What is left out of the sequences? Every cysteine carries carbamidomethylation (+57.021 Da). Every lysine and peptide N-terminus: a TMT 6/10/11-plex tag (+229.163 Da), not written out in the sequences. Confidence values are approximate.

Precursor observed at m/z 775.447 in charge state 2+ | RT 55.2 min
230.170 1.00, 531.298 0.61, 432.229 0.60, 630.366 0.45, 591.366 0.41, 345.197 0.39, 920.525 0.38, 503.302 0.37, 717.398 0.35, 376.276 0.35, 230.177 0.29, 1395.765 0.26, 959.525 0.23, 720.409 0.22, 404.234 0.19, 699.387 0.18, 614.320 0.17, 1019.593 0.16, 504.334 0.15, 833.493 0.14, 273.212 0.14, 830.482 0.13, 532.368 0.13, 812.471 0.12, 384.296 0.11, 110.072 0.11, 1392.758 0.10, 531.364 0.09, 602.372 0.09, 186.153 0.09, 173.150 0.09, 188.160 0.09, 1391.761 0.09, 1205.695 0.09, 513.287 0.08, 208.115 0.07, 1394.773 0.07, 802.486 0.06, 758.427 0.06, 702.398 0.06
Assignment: DSVVSLESQK
Conf.: 99%
Mods: only the fixed ones
Elemental formula: C61[13C]8H118N14[15N]2O23
Monoisotopic mass: 1548.8765 Da
Share of listed intensity explained: 78%
Cleavages seen: 9 of 9
Protein: Serum response factor-binding protein 1 (SRFBP1, Q8NEF9)
Precursor neutral mass: 1548.879 Da
Residues the ladder does not order: none
Matched peaks: 230.170 -> cleaved tag; 345.197 -> b1; 376.276 -> y1; 404.234 -> a2; 432.229 -> b2; 503.302 -> a3; 504.334 -> y2; 513.287 -> b3-H2O; 531.298 -> b3; 591.366 -> y3; 602.372 -> a4; 630.366 -> b4; 699.387 -> b5-H2O; 702.398 -> y4-H2O; 717.398 -> b5; 720.409 -> y4; 802.486 -> a6; 812.471 -> b6-H2O; 830.482 -> b6; 833.493 -> y5; 920.525 -> y6; 959.525 -> b7; 1019.593 -> y7; 1205.695 -> y9

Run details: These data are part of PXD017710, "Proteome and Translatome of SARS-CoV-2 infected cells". Sample: Homo sapiens. Enzymatic digestion was performed using trypsin. Fragmentation was carried out by HCD, with Q Exactive HF as the instrument.